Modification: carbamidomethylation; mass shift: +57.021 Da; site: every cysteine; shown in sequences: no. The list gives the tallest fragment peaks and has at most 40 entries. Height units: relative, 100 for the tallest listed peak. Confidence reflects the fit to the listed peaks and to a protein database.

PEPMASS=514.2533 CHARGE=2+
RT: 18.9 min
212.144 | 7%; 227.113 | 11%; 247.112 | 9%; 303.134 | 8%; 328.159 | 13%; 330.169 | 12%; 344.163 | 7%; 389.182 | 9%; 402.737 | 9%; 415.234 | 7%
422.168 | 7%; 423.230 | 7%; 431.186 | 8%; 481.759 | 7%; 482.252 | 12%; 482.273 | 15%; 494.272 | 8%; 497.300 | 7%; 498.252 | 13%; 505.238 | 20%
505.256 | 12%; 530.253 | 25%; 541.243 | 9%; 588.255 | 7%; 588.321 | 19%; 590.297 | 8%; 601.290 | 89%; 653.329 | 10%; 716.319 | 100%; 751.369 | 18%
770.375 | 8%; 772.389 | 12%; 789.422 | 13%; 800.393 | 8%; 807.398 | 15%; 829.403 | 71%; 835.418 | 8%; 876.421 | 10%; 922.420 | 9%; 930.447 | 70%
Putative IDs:
1) PTLDAPEER | confident
Modifications: none | Molecular formula: C43H70N12O17 | Calculated mass: 1026.4982 Da | Mass error: -6.0 ppm | Share of listed intensity explained: 51% | Bonds covered: 5 of 8 | From protein: Importin subunit alpha-8 (KPNA7, C1JZ66) | Precursor neutral mass: 1026.492 Da | Stretches of unproven order: P6-R9
Peak labels:
212.144 | 7% [unknown]; 227.113 | 11% [unknown]; 247.112 | 9% [unknown]; 303.134 | 8% [unknown]; 328.159 | 13% [unknown]; 330.169 | 12% [unknown]; 344.163 | 7% [unknown]; 389.182 | 9% [unknown]; 402.737 | 9% [unknown]; 415.234 | 7% [unknown]
422.168 | 7% [unknown]; 423.230 | 7% [unknown]; 431.186 | 8% [unknown]; 481.759 | 7% [unknown]; 482.252 | 12% [unknown]; 482.273 | 15% [unknown]; 494.272 | 8% [unknown]; 497.300 | 7% [unknown]; 498.252 | 13% [b5]; 505.238 | 20% [unknown]
505.256 | 12% [unknown]; 530.253 | 25% [y4]; 541.243 | 9% [unknown]; 588.255 | 7% [unknown]; 588.321 | 19% [unknown]; 590.297 | 8% [unknown]; 601.290 | 89% [y5]; 653.329 | 10% [unknown]; 716.319 | 100% [y6]; 751.369 | 18% [unknown]
770.375 | 8% [unknown]; 772.389 | 12% [unknown]; 789.422 | 13% [unknown]; 800.393 | 8% [unknown]; 807.398 | 15% [unknown]; 829.403 | 71% [y7]; 835.418 | 8% [unknown]; 876.421 | 10% [unknown]; 922.420 | 9% [unknown]; 930.447 | 70% [y8]

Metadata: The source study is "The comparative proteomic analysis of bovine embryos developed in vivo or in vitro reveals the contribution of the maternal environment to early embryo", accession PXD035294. The sample under study is from Bos taurus. The sample: material: pool of 4 embryos; time: 8-12 cell stage. Cleavage enzyme: trypsin. Instrument used: timsTOF.